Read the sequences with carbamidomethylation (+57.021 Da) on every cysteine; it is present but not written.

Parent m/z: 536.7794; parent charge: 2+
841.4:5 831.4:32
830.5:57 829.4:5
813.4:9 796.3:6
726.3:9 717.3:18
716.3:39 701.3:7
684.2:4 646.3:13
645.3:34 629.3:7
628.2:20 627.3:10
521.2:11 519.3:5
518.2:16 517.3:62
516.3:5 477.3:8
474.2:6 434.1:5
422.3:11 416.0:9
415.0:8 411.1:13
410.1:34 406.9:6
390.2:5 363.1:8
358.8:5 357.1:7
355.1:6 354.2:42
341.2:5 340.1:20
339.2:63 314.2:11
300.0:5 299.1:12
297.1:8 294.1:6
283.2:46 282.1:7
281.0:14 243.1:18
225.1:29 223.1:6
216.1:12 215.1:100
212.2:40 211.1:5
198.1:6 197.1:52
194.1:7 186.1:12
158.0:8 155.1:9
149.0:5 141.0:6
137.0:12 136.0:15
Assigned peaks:
155.1 y(1)
212.2 y(2)
283.2 y(3)
354.2 y(4)
517.3 y(5)
645.3 y(6)
716.3 y(7)
358.8 y(7)^2
830.5 y(8)
416.0 y(8)^2
243.1 b(2)
357.1 b(3)
194.1 y(2)-H2O
627.3 y(6)-H2O
628.2 y(6)-NH3
813.4 y(8)-NH3
225.1 b(2)-H2O
339.2 b(3)-H2O
410.1 b(4)-H2O
701.3 b(6)-H2O
215.1 a(2)
136.0 imm. Y
355.1 y(4) 13C
518.2 y(5) 13C
629.3 y(6)-NH3 13C
646.3 y(6) 13C
717.3 y(7) 13C
831.4 y(8) 13C
Possible peptides:
- ELNAQYAAGK[Label:13C(6)15N(2)], confident, 99%
Monoisotopic mass: 1071.5440 Da
Error: +0.2 ppm
Bond coverage: 8 of 9
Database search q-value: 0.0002
Observed mass: 1071.544 Da
Order taken from the database: E1-L2

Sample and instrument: The origin of the sample is Saccharomyces cerevisiae. Chromatin pellets in 8 M urea, reduced/alkylated, Benzonase plus LysC then trypsin digestion, C18 desalting; 50 cm C18 nano-LC (nLC1000) on Orbitrap Fusion, HCD/EThcD fragmentation, ion-trap MS/MS, SILAC quantification. Conditions of this sample: material: chromatin fraction. Digestion of the proteins employed trypsin. MS2 spectra: HCD, acquired on Orbitrap Fusion. MS2 resolution: low (0.5 m/z tolerance).